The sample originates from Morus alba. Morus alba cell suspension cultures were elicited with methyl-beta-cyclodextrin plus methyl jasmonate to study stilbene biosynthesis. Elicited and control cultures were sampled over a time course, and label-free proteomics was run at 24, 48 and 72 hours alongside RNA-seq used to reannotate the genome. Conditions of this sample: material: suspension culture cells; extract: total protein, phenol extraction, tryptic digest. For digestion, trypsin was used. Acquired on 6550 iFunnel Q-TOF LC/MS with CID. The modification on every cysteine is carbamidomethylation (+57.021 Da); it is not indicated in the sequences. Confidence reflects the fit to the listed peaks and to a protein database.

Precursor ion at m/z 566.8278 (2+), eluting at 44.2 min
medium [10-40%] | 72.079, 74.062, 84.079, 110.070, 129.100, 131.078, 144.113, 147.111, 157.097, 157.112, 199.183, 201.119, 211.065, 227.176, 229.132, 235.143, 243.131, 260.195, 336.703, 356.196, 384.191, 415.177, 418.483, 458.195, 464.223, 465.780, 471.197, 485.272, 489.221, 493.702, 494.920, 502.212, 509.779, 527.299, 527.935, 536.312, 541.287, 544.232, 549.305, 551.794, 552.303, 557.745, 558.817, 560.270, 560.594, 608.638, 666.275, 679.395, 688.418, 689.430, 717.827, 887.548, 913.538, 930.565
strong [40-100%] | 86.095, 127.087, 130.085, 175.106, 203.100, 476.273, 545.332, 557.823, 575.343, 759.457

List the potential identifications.
TTK(carb)ALVSELK - highly likely, 90%

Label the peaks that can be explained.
[(72.08, "immonium V"), (74.06, "a1"), (84.08, "immonium K-NH3"), (86.10, "immonium L/I"), (129.10, "y1-H2O"), (130.09, "y1-NH3"), (147.11, "y1"), (175.11, "a2"), (203.10, "b2"), (243.13, "EL internal"), (260.20, "y2"), (356.20, "b3-H2O"), (465.78, "y8++"), (476.27, "y4"), (485.27, "b9-NH3++"), (541.29, "b5-NH3"), (557.82, "p-H2O++"), (575.34, "y5"), (688.42, "y6"), (759.46, "y7"), (913.54, "y8-NH3"), (930.57, "y8")]

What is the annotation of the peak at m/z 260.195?
m/z 260.195 is identified as y2, representing the last 2 residues (LK), charge 1+.

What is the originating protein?
RuBisCO large subunit-binding protein subunit beta (L484_002945, W9QWD3, Morus notabilis), residues 181 to 190 (other genes whose proteins hold it: 1).

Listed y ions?
y1, y2, y4, y5, y6, y7 and y8.